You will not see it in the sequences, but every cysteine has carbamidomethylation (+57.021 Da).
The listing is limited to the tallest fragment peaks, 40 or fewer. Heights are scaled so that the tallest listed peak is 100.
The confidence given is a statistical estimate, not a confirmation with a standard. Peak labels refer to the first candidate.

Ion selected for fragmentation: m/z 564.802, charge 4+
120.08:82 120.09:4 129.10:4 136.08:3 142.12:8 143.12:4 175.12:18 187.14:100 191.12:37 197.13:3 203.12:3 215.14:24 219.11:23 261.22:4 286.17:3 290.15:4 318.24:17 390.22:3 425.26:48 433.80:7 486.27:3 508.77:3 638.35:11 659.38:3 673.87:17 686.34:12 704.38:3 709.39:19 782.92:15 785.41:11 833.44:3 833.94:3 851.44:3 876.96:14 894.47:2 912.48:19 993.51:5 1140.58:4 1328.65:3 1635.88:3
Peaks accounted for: y1 at 175.12, y3 at 425.26, y10^2+ at 638.35, y11^2+ at 673.87, y12^2+ at 709.39, y13^2+ at 782.92, y14^2+ at 833.44, y15^2+ at 876.96, y16^2+ at 912.48, b2 at 215.14, b3 at 286.17, b2-H2O at 197.13, b5-H2O at 486.27, a2 at 187.14, internal AF-CO at 191.12, internal AF at 219.11, internal AFA at 290.15, immonium F at 120.08, y14^2+ M+1 at 833.94
Leading candidate: TIAFASTFAAFLTRAFDHIR (99%)
Molecular formula: C106H158N28O27
Monoisotopic mass: 2255.1851 Da
Intensity explained: 81%
Neutral mass: 2255.179 Da

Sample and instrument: The biological source of the sample is Homo sapiens. Digestion of the proteins employed trypsin. Note that fragmentation was by HCD.